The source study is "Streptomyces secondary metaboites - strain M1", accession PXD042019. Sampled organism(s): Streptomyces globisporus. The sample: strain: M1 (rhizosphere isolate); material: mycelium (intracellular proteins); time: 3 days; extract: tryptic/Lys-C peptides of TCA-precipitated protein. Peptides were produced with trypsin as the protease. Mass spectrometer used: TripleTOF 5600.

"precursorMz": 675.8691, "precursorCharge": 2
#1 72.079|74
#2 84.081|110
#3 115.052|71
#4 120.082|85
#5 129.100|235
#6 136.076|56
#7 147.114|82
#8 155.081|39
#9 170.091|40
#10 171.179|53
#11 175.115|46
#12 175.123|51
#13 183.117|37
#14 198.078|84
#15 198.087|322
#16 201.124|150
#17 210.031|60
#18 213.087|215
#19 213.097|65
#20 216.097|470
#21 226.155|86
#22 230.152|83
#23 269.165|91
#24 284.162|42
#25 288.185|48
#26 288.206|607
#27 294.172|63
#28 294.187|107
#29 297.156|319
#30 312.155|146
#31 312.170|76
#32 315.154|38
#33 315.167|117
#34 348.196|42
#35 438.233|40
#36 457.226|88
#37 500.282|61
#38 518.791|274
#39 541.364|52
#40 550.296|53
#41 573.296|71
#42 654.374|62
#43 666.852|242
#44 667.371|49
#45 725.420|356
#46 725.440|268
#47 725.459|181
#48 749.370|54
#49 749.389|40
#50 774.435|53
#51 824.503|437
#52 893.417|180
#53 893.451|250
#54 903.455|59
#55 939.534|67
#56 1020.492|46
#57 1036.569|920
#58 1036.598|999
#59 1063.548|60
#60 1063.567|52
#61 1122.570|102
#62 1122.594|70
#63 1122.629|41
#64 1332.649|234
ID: (+43.01)-ATVPDVPKPDLR
Confidence: 0.55
Annotated peaks: y1 175.123 | y2 288.206 | y4 500.282 | y6 725.440 | y7 824.503 | y8 939.534 | y9 1036.569 | y9^2+ 518.791 | b1 115.052 | b2 216.097 | b3 315.167 | b10 1063.548 | b2-H2O 198.087 | b3-H2O 297.156 | parent-NH3^2+ 667.371 | TV internal 201.124 | PD internal 213.087 | PK internal 226.155 | VPD internal 312.155 | immonium V 72.079 | immonium K-NH3 84.081